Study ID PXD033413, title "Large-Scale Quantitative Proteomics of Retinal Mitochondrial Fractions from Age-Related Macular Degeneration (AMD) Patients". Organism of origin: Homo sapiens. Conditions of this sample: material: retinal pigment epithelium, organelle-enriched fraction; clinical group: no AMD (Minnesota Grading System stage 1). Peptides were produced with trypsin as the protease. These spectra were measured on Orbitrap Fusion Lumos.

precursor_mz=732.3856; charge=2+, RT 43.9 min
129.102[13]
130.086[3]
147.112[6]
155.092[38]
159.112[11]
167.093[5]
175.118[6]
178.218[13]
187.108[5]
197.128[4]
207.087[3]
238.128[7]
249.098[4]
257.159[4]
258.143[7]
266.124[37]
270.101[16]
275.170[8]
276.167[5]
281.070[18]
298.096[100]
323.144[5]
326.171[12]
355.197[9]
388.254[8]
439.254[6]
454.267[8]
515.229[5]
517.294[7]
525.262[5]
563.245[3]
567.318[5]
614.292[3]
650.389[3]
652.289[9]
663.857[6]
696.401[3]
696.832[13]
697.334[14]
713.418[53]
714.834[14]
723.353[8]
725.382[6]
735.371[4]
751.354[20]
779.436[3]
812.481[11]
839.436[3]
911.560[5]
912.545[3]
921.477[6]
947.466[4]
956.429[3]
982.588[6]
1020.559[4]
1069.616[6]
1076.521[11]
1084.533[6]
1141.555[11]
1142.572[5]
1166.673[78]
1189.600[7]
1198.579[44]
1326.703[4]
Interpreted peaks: [(147.112, "y1 +K"), (275.170, "y2 +Q"), (388.254, "y3 +L"), (517.294, "y4 +E"), (713.418, "y6 +PV"), (812.481, "y7 +V"), (911.560, "y8 +V"), (982.588, "y9 +A"), (1069.616, "y10 +S"), (1166.673, "y11 +P"), (1326.703, "y12 +C[Carbamidomethyl]"), (663.857, "y12(2+)"), (298.096, "b2 +HC[Carbamidomethyl]"), (652.289, "b6"), (751.354, "b7 +V"), (947.466, "b9 +PV"), (1076.521, "b10 +E"), (1189.600, "b11 +L"), (129.102, "y1-H2O"), (130.086, "y1-NH3"), (257.159, "y2-H2O"), (258.143, "y2-NH3"), (270.101, "a2"), (723.353, "a7"), (197.128, "int VP"), (326.171, "int PVE"), (355.197, "int PSAV"), (439.254, "int PVEL"), (454.267, "int PSAVV")]
Rank 1: HC[Carbamidomethyl]PSAVVPVELQK
Estimated probability: 99%
Other contenders: none found
Formula: C64H106N18O19S
Share of listed intensity explained: 58%
Protein's organism: Homo sapiens
Precursor neutral mass: 1462.757 Da